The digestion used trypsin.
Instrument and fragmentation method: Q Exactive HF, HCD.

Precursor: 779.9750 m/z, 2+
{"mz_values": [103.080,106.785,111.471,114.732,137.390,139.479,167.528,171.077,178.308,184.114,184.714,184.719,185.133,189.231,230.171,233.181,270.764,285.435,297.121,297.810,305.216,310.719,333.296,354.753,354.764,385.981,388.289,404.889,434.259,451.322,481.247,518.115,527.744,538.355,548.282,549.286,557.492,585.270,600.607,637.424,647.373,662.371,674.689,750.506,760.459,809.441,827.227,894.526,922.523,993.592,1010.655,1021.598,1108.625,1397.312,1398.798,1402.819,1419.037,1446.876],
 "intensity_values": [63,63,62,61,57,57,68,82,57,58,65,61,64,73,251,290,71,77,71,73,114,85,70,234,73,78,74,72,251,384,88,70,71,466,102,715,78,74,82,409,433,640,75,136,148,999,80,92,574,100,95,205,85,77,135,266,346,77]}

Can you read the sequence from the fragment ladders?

Given a precursor m/z of 779.9750 and a charge of 2+, the neutral mass equals 1557.935 Da.

With water plus a proton (19.018) as the starting point, the y ladder from the C-terminus reads:
y1 451.322: +432.304 = K(+304.21)
y2 538.355: +87.033 = S
y3 637.424: +99.069 = V
y4 750.506: +113.082 = L/I
y6 1010.655: +260.149 = a gap (could be F + L/I, in either order)
Delta (MH+ - last y): 548.29 = a gap (could be D + E, or M(+15.99) + P, after taking off the terminal +304.21, in either order)

b series, N-terminal residue first, counted from a proton (1.007):
b1 434.259: +433.252 = E with the terminal +304.21
b2 549.286: +115.027 = D
b3 662.371: +113.085 = L/I
b4 809.441: +147.070 = F
b5 922.523: +113.082 = L/I
b6 1021.598: +99.075 = V
b7 1108.625: +87.027 = S
The gap from the last b ion to the whole peptide (MH+, less water) is 432.31, which corresponds to K(+304.21)

[+304.2071]-EDLFIVSK[+304.2071] matches; calculated mass 1557.926 Da. Telling L from I takes more than these masses.

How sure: very high
Peak annotations: 451.322: y1, 538.355: y2, 637.424: y3, 750.506: y4, 1010.655: y6, 434.259: b1, 549.286: b2, 662.371: b3, 809.441: b4, 922.523: b5, 1021.598: b6, 1108.625: b7, 894.526: a5, 993.592: a6, 305.216: whole tag